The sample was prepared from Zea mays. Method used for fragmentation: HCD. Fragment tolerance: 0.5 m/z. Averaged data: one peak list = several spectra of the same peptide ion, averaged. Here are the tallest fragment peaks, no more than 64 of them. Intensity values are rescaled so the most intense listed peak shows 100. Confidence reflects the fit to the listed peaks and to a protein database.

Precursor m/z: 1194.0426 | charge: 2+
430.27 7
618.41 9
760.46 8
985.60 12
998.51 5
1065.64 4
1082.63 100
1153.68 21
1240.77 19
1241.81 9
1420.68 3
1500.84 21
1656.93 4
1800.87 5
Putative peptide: DGGDIESGGVEMSAPPGAAAGASLDR
Estimated confidence: 90%
Other possibilities: -
Theoretical neutral mass: 2386.0707 Da
Peak annotations:
430.27 7 = a5
618.41 9 = y6
760.46 8 = y8
985.60 12 = y11
998.51 5 = b11-18
1065.64 4 = y12-17
1082.63 100 = y12
1153.68 21 = y13
1240.77 19 = y14
1241.81 9 = y14+i
1420.68 3 = unknown
1500.84 21 = y16
1656.93 4 = y18
1800.87 5 = y20